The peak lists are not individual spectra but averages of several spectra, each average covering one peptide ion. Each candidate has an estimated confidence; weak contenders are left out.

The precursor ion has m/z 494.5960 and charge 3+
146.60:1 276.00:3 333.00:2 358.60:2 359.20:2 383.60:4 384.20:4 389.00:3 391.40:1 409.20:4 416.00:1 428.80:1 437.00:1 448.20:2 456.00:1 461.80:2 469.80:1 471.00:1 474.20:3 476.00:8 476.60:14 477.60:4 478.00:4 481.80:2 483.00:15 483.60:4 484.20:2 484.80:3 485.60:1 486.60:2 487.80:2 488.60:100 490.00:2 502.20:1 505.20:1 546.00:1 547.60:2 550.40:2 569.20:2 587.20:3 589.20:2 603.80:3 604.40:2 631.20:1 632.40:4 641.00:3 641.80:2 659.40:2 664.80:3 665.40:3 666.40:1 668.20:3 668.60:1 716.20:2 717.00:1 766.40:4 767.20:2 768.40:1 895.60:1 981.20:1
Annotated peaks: y2 +EK at 276.00, y3 +L at 389.00, y5 +YL at 665.40, y6 +T at 766.40, y6²⁺ at 383.60, y7²⁺ +E at 448.20, b5 at 474.20, b6 +I at 587.20, b8²⁺ +ET at 409.20, b11²⁺ +YLL at 603.80, b12²⁺ +E at 668.20, b6-H2O at 569.20, b9-H2O²⁺ at 481.80, parent-H2O³⁺ at 488.60, y5+i at 666.40
Putative peptide: LSSADIETYLLEK (prob. 0.99)
Calculated monoisotopic mass: 1480.7661 Da
Cleavages seen: 7 of 12

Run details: This sample is of Danio rerio origin. Acquired with CID fragmentation. MS2 resolution: low (0.5 m/z tolerance).